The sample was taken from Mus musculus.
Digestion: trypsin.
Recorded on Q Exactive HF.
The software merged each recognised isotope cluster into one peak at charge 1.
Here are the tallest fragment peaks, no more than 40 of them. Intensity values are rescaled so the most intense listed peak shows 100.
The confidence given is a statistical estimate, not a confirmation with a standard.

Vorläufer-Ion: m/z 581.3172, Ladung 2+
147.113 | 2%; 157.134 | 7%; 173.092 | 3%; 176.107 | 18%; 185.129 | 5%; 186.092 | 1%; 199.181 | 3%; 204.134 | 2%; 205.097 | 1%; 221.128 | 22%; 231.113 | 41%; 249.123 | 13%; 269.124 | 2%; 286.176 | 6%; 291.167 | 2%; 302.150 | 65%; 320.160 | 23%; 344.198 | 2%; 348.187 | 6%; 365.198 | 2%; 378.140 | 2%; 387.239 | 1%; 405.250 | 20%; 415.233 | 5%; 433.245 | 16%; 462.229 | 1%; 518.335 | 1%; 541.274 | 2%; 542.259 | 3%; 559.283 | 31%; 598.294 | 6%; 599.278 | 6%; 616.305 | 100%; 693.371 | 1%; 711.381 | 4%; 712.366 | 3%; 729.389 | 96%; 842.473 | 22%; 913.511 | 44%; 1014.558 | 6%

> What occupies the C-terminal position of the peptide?
K, lysine.

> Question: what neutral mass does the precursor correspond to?
Evaluating 2 × (m/z − 1.00728) gives 1160.620 Da.

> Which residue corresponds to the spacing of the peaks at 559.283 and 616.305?
A residue mass of 57.021, that of glycine (G), matches the observed gap of 57.022.

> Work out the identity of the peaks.
  147.113 y(1)
  204.134 y(2)
  291.167 y(3)
  348.187 y(4)
  462.229 y(5)
  559.283 y(6)
  616.305 y(7)
  729.389 y(8)
  365.198 y(8)++
  842.473 y(9)
  913.511 y(10)
  1014.558 y(11)
  249.123 b(2)
  320.160 b(3)
  433.245 b(4)
  541.274 y(6)-H2O
  542.259 y(6)-NH3
  598.294 y(7)-H2O
  599.278 y(7)-NH3
  711.381 y(8)-H2O
  712.366 y(8)-NH3
  231.113 b(2)-H2O
  302.150 b(3)-H2O
  415.233 b(4)-H2O
  221.128 a(2)
  405.250 a(4)
  157.134 int AI-CO
  173.092 int TA
  185.129 int AI
  269.124 int GPN
  286.176 int TAI

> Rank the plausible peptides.
FTAIIGPNGSGK
P(correct): 0.99